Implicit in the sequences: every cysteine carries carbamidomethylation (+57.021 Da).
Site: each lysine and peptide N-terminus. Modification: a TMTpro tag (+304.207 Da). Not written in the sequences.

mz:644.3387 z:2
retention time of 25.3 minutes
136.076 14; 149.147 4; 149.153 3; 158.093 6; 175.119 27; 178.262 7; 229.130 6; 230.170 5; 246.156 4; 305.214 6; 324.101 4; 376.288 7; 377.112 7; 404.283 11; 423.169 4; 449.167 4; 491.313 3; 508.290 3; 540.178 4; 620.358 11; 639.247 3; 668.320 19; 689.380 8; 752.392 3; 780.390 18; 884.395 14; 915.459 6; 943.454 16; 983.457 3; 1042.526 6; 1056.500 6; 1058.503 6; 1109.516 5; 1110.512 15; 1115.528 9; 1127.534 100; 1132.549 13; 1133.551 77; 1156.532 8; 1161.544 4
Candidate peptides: {"VSECYVAR": "near certain"}
PTMs: only the fixed ones | Formula: C49[13C]7H91N13[15N]2O17S | Calculated monoisotopic mass: 1286.6614 Da | Precursor error: +1.2 ppm | Intensity explained: 41% | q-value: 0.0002 | Source protein: Titin (Ttn, A2ASS6) | Organism: Mus musculus | Stretches of unproven order: none
Peak identities: imm(Y) 136.076, y1-NH3 158.093, y1 175.119, y2-NH3 229.130, y2 246.156, tag ion 305.214, a1 376.288, int. SEC 377.112, b1 404.283, int. CYV 423.169, b2 491.313, y4 508.290, int. SECY 540.178, b3 620.358, y5 668.320, a4 752.392, b4 780.390, y7 884.395, a5 915.459, b5 943.454, b6 1042.526

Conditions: The biological material was derived from Mus musculus. Conditions of this sample: material: heart. The proteins had been digested by trypsin. Instrument = Orbitrap Fusion Lumos; fragmentation = HCD.